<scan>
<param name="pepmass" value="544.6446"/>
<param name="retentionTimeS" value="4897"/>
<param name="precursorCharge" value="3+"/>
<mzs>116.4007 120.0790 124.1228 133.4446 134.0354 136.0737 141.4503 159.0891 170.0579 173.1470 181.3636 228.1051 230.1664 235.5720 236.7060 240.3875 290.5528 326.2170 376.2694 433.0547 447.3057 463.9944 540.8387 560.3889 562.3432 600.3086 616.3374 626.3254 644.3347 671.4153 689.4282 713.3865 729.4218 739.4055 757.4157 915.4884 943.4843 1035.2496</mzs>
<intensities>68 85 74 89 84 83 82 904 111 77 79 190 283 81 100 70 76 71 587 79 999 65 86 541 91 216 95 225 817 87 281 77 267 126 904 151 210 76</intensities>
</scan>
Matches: {"[+229.1629]-PSETLWEIAK[+229.1629]": 0.99}
Modified residues: a TMT 6/10/11-plex tag on the N-terminus and a TMT 6/10/11-plex tag on K10 | Molecular formula: C70[13C]8H124N14[15N]2O21 | Precursor error: -13.2 ppm | Matched intensity: 74% | Cleavages seen: 6 of 9 | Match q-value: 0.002 | Taxon: Mus musculus | Neutral mass: 1630.912 Da
Peak assignments:
mz,ion
447.3057,y2
159.0891,Imm-W
757.4157,b5
644.3347,b4
376.2694,y1
560.3889,y3
230.1664,tag ion
689.4282,y4
729.4218,a5
626.3254,b4-18
943.4843,b6
739.4055,b5-18
616.3374,a4
671.4153,y4-18

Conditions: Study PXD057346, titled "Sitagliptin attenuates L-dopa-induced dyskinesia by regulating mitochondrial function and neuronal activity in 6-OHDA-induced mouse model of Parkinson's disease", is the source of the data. The sample analysed here came from Mus musculus. Sample conditions: run type: fraction series; material: striatum; mixed conditions: vehicle + L-dopa and sitagliptin + L-dopa; fraction: fraction 03. Enzyme used for proteolysis: trypsin. Spectra were acquired by HCD fragmentation; the instrument was Orbitrap Exploris 240.